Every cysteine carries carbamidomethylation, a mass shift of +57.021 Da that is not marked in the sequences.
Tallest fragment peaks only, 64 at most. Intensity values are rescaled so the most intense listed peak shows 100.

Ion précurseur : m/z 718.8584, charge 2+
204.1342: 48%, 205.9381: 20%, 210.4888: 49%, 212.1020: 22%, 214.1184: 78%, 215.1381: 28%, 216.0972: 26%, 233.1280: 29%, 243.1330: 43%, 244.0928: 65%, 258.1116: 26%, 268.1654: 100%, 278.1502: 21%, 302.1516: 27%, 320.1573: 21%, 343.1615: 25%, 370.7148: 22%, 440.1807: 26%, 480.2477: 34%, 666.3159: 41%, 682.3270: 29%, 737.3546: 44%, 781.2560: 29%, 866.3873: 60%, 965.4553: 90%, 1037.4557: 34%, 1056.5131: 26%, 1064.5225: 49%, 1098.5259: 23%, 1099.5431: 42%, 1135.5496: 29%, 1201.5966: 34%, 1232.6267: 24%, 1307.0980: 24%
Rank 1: GFPAVVEAADAM[+31.9898]VK [probable]
PTMs: dioxidation on M12
Elemental formula: C63H101N15O21S
Theoretical neutral mass: 1435.7017 Da
Matched intensity: 39%
Backbone bonds with an ion: 8 of 13
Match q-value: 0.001
Peaks accounted for:
204.1342: 48% [?], 205.9381: 20% [?], 210.4888: 49% [?], 212.1020: 22% [?], 214.1184: 78% [?], 215.1381: 28% [?], 216.0972: 26% [?], 233.1280: 29% [?], 243.1330: 43% [?], 244.0928: 65% [?], 258.1116: 26% [?], 268.1654: 100% [internal-PAV], 278.1502: 21% [?], 302.1516: 27% [b3], 320.1573: 21% [?], 343.1615: 25% [?], 370.7148: 22% [?], 440.1807: 26% [?], 480.2477: 34% [y4], 666.3159: 41% [y6], 682.3270: 29% [?], 737.3546: 44% [y7], 781.2560: 29% [?], 866.3873: 60% [y8], 965.4553: 90% [y9], 1037.4557: 34% [?], 1056.5131: 26% [?], 1064.5225: 49% [y10], 1098.5259: 23% [?], 1099.5431: 42% [?], 1135.5496: 29% [y11], 1201.5966: 34% [?], 1232.6267: 24% [y12], 1307.0980: 24% [?]

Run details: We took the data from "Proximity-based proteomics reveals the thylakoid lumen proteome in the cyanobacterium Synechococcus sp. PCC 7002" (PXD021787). The study's record names Synechococcus sp. and Picosynechococcus sp. PCC 7002. Experimental condition: strain: PCC 7002; material: cells; medium: A+ medium, 37 °C, continuous light; treatment: biotin-phenol 2.5 mM 30 min then H2O2 10 mM 1 min (APEX2 labelling); extract: streptavidin enrichment of biotinylated proteins, on-bead trypsin digest. Protease: trypsin. Mass spectrometer used: Q Exactive HF-X. Note that fragments of known charge are reported as if singly charged.